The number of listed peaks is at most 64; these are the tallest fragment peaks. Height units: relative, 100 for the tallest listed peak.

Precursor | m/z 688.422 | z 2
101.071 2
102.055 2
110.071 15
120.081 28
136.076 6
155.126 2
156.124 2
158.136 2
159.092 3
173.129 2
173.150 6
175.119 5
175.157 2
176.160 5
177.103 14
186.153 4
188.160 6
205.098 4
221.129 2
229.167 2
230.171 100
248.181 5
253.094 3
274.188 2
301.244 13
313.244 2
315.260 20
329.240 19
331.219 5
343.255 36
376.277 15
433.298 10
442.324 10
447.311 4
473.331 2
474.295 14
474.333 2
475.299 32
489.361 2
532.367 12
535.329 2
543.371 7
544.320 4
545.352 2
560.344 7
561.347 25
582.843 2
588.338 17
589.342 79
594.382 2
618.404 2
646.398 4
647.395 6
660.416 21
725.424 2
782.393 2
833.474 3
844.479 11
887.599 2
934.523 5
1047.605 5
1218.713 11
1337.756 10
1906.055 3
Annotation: 376.277 y1, 433.298 y2, 532.367 y3, 647.395 y4, 833.474 y5, 934.523 y6, 1047.605 y7, 329.240 b1, 442.324 b2, 543.371 b3, 844.479 b5, 301.244 a1, 159.092 immonium W, 230.171 cleaved tag
Peptide call: (+229.16)-VLTWDVGK(+229.16)
P(correct): 99%
Mods: a TMT 6/10/11-plex tag on the N-terminus and a TMT 6/10/11-plex tag on K8
Explained intensity: 34%
Cleavages seen: 7 of 7
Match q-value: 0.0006
Protein's organism: Homo sapiens
Precursor neutral mass: 1374.829 Da
Order not fixed by the main ion series: none

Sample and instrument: Source organism: Homo sapiens. Conditions of this sample: strain: iPSC line with NKX2-1 GFP and SFTPC tdTomato reporters; material: iPSC-derived alveolar epithelial type 2 cells; genotype: doxycycline-inducible KRAS G12D in AAVS1; extract: whole proteome; tmt mix: doxycycline vs vehicle. Protein cleavage by trypsin. Data were collected on Q Exactive HF-X. Fragments with a clear isotope pattern were recalculated as singly charged ions.